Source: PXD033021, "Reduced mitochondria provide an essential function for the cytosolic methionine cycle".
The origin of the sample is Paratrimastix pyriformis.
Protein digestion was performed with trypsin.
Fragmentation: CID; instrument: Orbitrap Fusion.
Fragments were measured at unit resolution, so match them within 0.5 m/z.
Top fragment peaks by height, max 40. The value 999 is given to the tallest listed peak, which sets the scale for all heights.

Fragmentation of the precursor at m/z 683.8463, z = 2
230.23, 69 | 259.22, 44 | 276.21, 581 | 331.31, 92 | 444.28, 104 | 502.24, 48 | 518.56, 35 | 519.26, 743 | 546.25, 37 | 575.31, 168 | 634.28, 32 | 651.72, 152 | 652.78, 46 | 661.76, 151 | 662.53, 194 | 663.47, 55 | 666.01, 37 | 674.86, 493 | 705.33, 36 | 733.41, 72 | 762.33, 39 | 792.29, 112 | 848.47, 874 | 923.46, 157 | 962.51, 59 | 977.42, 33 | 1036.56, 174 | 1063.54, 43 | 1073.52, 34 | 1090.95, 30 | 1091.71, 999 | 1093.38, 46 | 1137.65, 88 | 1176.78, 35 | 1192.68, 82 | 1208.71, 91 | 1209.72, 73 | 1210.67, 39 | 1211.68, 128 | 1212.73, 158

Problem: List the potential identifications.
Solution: [+229.1629]-TLMSADNETR - confident

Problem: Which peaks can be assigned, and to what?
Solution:
  276.21 y2
  519.26 y4
  705.33 y6
  792.29 y7
  923.46 y8
  1036.56 y9
  331.31 b1
  444.28 b2
  575.31 b3
  662.53 b4
  733.41 b5
  848.47 b6
  962.51 b7
  1091.71 b8
  1192.68 b9
  259.22 y2-NH3
  502.24 y4-NH3
  1073.52 b8-H2O
  1063.54 a8
  674.86 precursor-H2O++
  663.47 b4 isotope

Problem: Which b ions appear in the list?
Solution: b1, b2, b3, b4, b5, b6, b7, b8 and b9.

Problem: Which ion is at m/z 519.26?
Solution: m/z 519.26 = y4; the last 4 residues (NETR), charge 1+.